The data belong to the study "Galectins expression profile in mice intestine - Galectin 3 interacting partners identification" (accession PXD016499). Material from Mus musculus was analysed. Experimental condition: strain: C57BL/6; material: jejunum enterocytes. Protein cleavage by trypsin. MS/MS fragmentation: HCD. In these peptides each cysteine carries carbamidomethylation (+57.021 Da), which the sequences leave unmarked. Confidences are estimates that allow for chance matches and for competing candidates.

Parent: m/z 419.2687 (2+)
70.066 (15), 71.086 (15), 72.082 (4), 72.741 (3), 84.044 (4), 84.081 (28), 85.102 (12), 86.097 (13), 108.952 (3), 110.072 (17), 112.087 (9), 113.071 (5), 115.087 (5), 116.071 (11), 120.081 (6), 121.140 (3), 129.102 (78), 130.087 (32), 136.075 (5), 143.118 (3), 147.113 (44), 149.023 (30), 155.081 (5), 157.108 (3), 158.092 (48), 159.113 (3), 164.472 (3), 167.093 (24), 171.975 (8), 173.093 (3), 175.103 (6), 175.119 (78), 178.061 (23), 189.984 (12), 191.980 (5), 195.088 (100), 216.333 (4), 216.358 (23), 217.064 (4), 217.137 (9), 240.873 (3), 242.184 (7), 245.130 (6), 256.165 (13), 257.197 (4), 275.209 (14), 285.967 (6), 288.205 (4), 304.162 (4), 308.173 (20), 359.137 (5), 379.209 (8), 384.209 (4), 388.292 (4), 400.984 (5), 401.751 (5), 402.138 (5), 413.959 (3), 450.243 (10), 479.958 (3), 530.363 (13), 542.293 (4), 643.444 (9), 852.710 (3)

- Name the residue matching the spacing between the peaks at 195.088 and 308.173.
  For a gap of 113.085, the match is leucine or isoleucine (L/I), with residue mass 113.084.

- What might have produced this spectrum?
  GHIAALKK
P(correct): 99%

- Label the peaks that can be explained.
  84.081  immonium K-NH3
86.097  immonium L/I
110.072  immonium H
129.102  y1-H2O+
130.087  y1-NH3+
147.113  y1+
167.093  a2+
195.088  b2+
256.165  internal IAA
257.197  y2-H2O+
275.209  y2+
308.173  b3+
379.209  b4+
388.292  y3+
450.243  b5+
530.363  y5+
643.444  y6+

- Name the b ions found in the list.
  b2, b3, b4 and b5.

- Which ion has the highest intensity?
  The peak at m/z 195.088 belongs to b2+, i.e. the first 2 residues (GH), charge 1+.

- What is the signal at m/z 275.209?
  The peak at m/z 275.209 belongs to y2+, i.e. the last 2 residues (KK), charge 1+.